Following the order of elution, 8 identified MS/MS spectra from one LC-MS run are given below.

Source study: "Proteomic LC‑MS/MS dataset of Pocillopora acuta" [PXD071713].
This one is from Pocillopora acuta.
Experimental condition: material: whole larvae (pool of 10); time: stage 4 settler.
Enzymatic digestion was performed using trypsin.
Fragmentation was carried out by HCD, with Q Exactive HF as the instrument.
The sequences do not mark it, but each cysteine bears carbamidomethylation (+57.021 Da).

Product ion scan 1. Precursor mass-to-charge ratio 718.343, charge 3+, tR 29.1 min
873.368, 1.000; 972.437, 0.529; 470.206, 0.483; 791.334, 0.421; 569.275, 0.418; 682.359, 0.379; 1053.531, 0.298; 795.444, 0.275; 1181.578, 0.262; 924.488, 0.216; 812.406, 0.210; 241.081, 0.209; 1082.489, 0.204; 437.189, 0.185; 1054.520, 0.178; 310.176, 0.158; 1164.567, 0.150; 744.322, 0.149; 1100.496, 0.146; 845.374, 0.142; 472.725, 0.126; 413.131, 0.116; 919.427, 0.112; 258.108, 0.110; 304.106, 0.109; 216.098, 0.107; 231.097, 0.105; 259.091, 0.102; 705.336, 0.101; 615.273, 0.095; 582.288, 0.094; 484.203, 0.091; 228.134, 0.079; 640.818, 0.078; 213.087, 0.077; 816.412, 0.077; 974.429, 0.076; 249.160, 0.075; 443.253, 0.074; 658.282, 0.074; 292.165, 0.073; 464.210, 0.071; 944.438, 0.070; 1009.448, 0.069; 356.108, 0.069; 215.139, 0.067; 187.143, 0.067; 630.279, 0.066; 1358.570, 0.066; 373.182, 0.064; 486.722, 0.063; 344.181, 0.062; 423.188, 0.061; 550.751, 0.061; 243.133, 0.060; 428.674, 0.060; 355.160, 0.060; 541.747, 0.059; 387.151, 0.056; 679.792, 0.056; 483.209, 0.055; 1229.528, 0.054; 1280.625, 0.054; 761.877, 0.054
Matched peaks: 310.176: y2 +YK, 470.206: y3 +C, 569.275: y4 +V, 682.359: y5 +L, 795.444: y6 +L, 924.488: y7 +E, 1053.531: y8 +E, 1181.578: y9 +Q, 216.098: b2 +SQ, 630.279: b5 +ERE, 744.322: b6 +N, 873.368: b7 +E, 437.189: b7++, 972.437: b8 +V, 486.722: b8++, 1100.496: b9 +Q, 550.751: b9++, 1229.528: b10 +E, 615.273: b10++, 1358.570: b11 +E, 679.792: b11++, 292.165: y2-H2O, 1164.567: y9-NH3, 582.288: y9-H2O++, 428.674: b7-NH3++, 1082.489: b9-H2O, 541.747: b9-H2O++, 845.374: a7, 944.438: a8, 215.139: internal EL-CO, 228.134: internal VQ, 231.097: internal EE-CO, 241.081: internal EE-H2O, 243.133: internal EL, 258.108: internal QE, 259.091: internal EE, 387.151: internal QEE
Suggested sequence: SQERENEVQEELLVCYK - 99%
Modifications: only the fixed ones | Backbone bonds with an ion: 12 of 16 | Order not shown by the fragments: S1-Q2, E3-E5, Y16-K17

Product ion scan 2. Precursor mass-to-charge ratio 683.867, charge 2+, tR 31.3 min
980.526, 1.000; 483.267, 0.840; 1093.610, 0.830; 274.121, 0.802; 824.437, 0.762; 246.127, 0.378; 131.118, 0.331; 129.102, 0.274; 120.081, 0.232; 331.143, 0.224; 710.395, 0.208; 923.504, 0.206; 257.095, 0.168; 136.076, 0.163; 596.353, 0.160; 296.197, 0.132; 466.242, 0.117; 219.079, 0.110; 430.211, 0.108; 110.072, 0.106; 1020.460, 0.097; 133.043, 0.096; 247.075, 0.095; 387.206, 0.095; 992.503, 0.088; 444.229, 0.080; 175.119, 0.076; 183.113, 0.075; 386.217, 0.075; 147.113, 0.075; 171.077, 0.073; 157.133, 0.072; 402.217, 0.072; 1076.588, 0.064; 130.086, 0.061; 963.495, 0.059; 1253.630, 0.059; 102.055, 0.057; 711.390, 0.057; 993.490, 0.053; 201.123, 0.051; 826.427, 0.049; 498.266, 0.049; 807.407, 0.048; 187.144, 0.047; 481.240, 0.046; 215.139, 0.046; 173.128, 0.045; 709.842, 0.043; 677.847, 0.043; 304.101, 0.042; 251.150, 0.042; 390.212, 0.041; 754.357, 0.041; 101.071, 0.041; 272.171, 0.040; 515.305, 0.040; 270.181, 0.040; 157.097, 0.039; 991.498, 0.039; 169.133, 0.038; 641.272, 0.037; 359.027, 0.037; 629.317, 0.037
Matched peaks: 175.119: y1 +R, 272.171: y2 +P, 386.217: y4 +GG, 483.267: y5 +P, 596.353: y6 +L, 710.395: y7 +N, 824.437: y8 +N, 923.504: y9 +V, 980.526: y10 +G, 1093.610: y11 +L, 1253.630: y12 +C, 274.121: b2 +IC, 387.206: b3 +L, 444.229: b4 +G, 466.242: y5-NH3, 807.407: y8-NH3, 1076.588: y11-NH3, 754.357: b7-NH3, 246.127: a2, 129.102: internal GV-CO, 157.097: internal GV, 270.181: internal LGV, 331.143: internal CLG, 430.211: internal CLGV, 133.043: C(cam) immonium
Suggested sequence: ICLGVNNLPGGPR - 99%
Modifications: only the fixed ones | Backbone bonds with an ion: 11 of 12 | Order not shown by the fragments: none

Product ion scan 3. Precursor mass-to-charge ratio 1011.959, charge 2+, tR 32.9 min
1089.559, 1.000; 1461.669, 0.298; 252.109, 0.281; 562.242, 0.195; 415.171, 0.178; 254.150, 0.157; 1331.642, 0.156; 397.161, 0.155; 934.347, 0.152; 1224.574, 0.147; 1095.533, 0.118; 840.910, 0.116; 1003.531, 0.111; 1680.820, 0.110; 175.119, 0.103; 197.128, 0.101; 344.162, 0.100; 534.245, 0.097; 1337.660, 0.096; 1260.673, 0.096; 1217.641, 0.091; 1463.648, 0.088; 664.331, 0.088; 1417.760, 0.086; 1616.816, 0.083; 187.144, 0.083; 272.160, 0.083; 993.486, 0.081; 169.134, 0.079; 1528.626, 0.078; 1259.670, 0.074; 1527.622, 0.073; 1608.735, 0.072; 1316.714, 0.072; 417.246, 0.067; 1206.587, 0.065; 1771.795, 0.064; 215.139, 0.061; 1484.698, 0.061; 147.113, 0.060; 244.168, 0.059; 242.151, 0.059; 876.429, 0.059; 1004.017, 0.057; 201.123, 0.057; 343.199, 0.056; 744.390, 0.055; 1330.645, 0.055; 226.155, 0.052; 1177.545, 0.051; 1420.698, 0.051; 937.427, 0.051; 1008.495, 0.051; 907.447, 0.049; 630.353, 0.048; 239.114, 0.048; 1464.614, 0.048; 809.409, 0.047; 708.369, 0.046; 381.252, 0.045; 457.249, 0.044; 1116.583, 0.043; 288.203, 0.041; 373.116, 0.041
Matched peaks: 175.119: y1 +R, 288.203: y2 +L, 417.246: y3 +E, 1089.559: y9, 1461.669: y12 +PCD, 1608.735: y13 +F, 1771.795: y14 +Y, 252.109: b2 +HN, 415.171: b3 +Y, 562.242: b4 +F, 934.347: b7 +PCD, 397.161: b3-H2O, 534.245: a4, 201.123: internal VT, 373.116: internal PCD
Suggested sequence: HNYFPCDPPYVTDELR - 90%
Modifications: only the fixed ones | Backbone bonds with an ion: 7 of 15 | Order not shown by the fragments: H1-N2, P5-D7, P8-D13

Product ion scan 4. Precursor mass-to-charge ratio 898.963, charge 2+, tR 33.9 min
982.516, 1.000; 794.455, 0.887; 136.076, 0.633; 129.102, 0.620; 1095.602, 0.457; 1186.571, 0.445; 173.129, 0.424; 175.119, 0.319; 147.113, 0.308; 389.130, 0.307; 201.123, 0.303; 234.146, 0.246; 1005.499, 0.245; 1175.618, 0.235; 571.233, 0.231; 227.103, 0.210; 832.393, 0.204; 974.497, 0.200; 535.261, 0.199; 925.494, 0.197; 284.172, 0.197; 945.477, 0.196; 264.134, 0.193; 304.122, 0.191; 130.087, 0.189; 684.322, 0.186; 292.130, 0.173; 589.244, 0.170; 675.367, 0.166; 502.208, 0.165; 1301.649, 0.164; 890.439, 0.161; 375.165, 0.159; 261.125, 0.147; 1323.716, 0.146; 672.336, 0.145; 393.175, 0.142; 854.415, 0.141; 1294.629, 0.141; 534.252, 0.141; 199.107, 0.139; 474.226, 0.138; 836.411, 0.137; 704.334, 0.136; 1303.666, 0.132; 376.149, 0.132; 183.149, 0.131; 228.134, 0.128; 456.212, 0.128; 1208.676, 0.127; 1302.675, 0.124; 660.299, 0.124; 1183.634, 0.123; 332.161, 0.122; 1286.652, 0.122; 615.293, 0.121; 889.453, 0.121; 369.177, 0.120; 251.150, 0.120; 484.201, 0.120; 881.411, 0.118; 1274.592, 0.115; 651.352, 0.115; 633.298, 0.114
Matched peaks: 147.113: y1 +K, 284.172: y2 +H, 794.455: y7, 925.494: y8 +M, 982.516: y9 +G, 1095.602: y10 +L, 1208.676: y11 +L, 1323.716: y12 +D, 201.123: b2 +SI, 474.226: b5 +SGE, 589.244: b6 +D, 129.102: y1-H2O, 130.087: y1-NH3, 456.212: b5-H2O, 571.233: b6-H2O, 684.322: b7-H2O, 854.415: b9-H2O, 173.129: a2, 389.130: internal SGED
Suggested sequence: SISGEDLLGMPTAQLHK - 99%
Modifications: none | Backbone bonds with an ion: 9 of 16 | Order not shown by the fragments: S1-I2, S3-E5, P11-L15

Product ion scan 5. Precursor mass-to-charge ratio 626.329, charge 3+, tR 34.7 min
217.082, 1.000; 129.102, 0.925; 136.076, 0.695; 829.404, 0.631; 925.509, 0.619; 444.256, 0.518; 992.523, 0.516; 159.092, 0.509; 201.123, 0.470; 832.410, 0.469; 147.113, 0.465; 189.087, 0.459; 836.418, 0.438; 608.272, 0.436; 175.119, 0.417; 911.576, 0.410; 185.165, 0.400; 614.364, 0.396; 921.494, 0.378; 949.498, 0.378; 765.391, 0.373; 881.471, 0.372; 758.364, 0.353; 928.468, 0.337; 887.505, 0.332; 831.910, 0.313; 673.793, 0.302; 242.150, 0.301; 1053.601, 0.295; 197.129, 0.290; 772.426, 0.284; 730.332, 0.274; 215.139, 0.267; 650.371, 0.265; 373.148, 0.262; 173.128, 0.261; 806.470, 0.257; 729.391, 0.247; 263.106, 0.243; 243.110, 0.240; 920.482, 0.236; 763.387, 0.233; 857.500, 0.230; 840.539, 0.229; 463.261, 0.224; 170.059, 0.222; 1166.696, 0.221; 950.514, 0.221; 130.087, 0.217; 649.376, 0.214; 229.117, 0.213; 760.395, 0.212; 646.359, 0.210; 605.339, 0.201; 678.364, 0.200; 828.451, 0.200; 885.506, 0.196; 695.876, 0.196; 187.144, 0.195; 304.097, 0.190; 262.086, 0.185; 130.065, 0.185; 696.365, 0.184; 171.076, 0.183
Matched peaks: 147.113: y1 +K, 765.391: y6, 836.418: y7 +A, 949.498: y8 +L, 758.364: b7, 829.404: b8 +A, 928.468: b9 +V, 129.102: y1-H2O, 130.087: y1-NH3, 885.506: y8-CH4SO
Suggested sequence: HM(ox)VFLGGAVLADIM(ox)KDK - 90%
Modifications: oxidation on M2 and oxidation on M14 | Backbone bonds with an ion: 6 of 16 | Order not shown by the fragments: H1-G7, D12-D16

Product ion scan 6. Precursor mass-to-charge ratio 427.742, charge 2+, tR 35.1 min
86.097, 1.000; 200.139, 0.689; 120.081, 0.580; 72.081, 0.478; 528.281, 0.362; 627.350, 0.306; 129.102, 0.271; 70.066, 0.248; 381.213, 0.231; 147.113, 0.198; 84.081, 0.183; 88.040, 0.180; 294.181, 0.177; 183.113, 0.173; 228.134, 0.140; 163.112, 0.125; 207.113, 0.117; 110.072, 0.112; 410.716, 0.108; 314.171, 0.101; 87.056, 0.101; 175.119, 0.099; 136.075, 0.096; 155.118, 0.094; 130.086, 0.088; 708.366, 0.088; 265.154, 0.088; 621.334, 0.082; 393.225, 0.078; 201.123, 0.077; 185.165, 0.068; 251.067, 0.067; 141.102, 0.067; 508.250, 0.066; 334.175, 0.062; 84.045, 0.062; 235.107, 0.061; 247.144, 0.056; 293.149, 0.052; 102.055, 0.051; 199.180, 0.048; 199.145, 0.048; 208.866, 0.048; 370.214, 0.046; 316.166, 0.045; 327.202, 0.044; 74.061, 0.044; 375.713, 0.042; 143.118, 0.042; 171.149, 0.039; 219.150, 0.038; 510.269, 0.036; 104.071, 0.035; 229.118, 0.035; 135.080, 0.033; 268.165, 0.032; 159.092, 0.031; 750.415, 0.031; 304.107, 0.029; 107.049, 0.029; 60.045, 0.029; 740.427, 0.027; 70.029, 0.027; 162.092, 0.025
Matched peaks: 147.113: y1 +K, 294.181: y2 +F, 381.213: y3 +S, 528.281: y4 +F, 627.350: y5 +V, 740.427: y6 +L, 228.134: b2 +NL, 327.202: b3 +V, 708.366: b6 +FSF, 129.102: y1-H2O, 130.086: y1-NH3, 510.269: y4-H2O, 87.056: a1, 200.139: a2, 207.113: internal FS-CO, 219.150: internal VF-CO, 235.107: internal FS, 247.144: internal VF, 316.166: internal VFS-H2O, 334.175: internal VFS, 60.045: S immonium, 72.081: V immonium, 84.081: K-NH3 immonium, 86.097: L/I immonium, 120.081: F immonium
Suggested sequence: NLVFSFK - 99%
Modifications: none | Backbone bonds with an ion: 6 of 6 | Order not shown by the fragments: none

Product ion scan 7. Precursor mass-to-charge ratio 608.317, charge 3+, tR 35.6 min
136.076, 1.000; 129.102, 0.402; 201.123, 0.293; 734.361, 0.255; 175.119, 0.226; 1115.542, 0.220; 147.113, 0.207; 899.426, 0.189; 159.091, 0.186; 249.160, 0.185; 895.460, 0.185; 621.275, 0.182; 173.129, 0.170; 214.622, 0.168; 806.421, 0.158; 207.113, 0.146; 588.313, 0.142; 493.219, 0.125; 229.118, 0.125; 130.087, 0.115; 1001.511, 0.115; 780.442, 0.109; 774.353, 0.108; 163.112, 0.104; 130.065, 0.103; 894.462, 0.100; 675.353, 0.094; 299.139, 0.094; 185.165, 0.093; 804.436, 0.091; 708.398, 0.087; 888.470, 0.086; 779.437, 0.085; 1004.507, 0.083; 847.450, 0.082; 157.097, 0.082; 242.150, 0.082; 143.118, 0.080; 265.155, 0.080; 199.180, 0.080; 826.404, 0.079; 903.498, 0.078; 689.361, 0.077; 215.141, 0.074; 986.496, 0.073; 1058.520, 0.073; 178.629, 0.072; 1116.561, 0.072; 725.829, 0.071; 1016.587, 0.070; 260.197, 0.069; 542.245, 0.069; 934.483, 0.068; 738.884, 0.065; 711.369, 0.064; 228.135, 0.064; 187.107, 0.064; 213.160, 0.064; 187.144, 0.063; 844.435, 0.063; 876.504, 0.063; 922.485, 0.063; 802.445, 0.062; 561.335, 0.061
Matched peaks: 147.113: y1 +K, 260.197: y2 +L, 561.335: y5 +VDS, 708.398: y6 +F, 779.437: y7 +A, 894.462: y8 +D, 1115.542: b10, 738.884: b13++ +FVD, 129.102: y1-H2O, 130.087: y1-NH3, 136.076: Y immonium
Suggested sequence: SRTHKVGYDAFVDSLK - 90%
Modifications: none | Backbone bonds with an ion: 7 of 15 | Order not shown by the fragments: S1-Y8, V12-D13

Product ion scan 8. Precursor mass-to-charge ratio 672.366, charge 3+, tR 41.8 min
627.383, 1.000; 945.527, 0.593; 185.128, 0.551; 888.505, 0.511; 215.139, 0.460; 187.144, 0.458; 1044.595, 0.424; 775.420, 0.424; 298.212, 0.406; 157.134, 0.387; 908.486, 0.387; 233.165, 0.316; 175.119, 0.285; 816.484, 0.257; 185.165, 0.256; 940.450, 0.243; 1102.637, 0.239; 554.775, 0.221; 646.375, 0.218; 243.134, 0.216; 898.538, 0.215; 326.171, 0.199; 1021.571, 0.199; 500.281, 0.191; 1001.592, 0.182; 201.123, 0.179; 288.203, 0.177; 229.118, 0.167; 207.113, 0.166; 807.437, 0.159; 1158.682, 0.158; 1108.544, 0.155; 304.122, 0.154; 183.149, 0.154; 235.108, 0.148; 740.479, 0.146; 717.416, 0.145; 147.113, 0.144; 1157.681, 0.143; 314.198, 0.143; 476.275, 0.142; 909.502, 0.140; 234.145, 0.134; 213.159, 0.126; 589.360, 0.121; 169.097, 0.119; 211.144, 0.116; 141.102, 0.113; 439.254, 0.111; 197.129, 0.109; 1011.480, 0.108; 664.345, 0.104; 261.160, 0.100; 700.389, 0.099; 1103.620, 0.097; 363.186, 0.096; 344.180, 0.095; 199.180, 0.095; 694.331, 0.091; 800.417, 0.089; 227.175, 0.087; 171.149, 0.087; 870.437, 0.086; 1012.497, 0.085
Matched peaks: 175.119: y1 +R, 288.203: y2 +I, 627.383: y5 +PLE, 314.198: y5++, 898.538: y8 +GTI, 215.139: b2 +TI, 800.417: b7, 197.129: b2-H2O, 326.171: b3-NH3, 187.144: a2
Suggested sequence: TIQQTIDLGM(ox)GTIPLEIR - 90%
Modifications: oxidation on M10 | Backbone bonds with an ion: 6 of 17 | Order not shown by the fragments: T1-I2, Q3-D7, L8-M10, G11-I13, P14-E16